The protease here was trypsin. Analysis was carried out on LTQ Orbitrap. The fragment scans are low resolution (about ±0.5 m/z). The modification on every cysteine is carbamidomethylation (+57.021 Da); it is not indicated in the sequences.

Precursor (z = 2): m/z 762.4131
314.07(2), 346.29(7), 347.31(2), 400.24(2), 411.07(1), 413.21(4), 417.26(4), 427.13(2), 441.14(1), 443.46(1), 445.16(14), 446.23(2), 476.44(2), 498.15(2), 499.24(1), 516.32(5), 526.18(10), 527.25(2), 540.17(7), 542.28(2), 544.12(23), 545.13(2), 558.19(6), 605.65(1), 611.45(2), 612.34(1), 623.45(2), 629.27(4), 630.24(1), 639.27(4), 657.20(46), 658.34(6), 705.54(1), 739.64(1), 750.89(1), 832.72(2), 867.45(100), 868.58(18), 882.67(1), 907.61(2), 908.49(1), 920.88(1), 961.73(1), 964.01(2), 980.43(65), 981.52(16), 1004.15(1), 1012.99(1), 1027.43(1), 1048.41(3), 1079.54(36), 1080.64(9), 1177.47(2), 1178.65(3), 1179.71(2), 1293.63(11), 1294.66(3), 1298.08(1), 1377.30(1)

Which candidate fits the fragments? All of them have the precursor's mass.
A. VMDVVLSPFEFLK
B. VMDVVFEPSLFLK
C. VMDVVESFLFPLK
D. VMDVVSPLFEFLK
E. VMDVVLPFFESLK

Candidate E, VMDVVLPFFESLK.

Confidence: 0.99
Ions assigned: 417.26 -> a4 | 445.16 -> b4 | 446.23 -> b4 M+1 | 516.32 -> a5 | 526.18 -> b5-H2O | 527.25 -> b5-H2O M+1 | 540.17 -> y9^2 | 544.12 -> b5 | 545.13 -> b5 M+1 | 629.27 -> a6 | 639.27 -> b6-H2O | 657.20 -> b6 | 658.34 -> b6 M+1 | 867.45 -> y7 | 868.58 -> y7 M+1 | 980.43 -> y8 | 981.52 -> y8 M+1 | 1048.41 -> b9 | 1079.54 -> y9 | 1080.64 -> y9 M+1 | 1177.47 -> b10 | 1178.65 -> y10 | 1179.71 -> y10 M+1 | 1293.63 -> y11 | 1294.66 -> y11 M+1